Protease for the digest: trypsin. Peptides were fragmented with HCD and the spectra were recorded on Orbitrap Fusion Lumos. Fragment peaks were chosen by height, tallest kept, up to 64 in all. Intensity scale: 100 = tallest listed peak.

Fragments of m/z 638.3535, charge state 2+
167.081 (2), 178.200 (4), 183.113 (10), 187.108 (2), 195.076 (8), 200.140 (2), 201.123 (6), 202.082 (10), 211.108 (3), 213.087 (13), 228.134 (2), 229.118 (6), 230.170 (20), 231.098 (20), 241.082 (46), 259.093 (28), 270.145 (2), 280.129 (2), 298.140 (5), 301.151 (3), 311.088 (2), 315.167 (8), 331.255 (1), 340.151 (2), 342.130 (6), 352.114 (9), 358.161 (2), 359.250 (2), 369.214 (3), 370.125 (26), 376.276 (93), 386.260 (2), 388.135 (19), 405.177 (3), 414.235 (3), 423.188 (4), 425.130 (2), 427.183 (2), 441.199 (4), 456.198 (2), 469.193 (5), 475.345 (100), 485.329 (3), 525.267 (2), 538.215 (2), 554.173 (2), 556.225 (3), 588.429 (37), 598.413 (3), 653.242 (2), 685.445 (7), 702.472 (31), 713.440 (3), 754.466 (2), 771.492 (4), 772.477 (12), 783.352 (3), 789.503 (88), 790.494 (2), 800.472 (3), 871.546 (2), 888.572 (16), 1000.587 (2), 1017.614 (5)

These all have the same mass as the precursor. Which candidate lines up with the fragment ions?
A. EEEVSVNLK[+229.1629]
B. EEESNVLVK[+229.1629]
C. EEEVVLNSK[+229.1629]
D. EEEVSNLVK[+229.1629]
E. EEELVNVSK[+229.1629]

It's D: EEEVSNLVK[+229.1629].

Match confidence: secure, 99%
Labelled peaks: {"y(1) +K[+229.1629]": 376.276, "y(2) +V": 475.345, "y(3) +L": 588.429, "y(4) +N": 702.472, "y(5) +S": 789.503, "y(6) +V": 888.572, "y(7) +E": 1017.614, "b(2) +EE": 259.093, "b(3) +E": 388.135, "y(1)-NH3": 359.250, "y(4)-NH3": 685.445, "y(5)-H2O": 771.492, "y(5)-NH3": 772.477, "y(6)-NH3": 871.546, "y(7)-NH3": 1000.587, "b(2)-H2O": 241.082, "b(3)-H2O": 370.125, "b(4)-H2O": 469.193, "b(5)-H2O": 556.225, "b(7)-H2O": 783.352, "a(2)": 231.098, "internal VS": 187.108, "internal NL-CO": 200.140, "internal EV-CO": 201.123, "internal SN": 202.082, "internal EV-H2O": 211.108, "internal NL": 228.134, "internal EV": 229.118, "internal VSN": 301.151, "internal SNL": 315.167, "internal EEV-H2O": 340.151, "internal EEV": 358.161, "internal VSNL": 414.235, "intact tag": 230.170}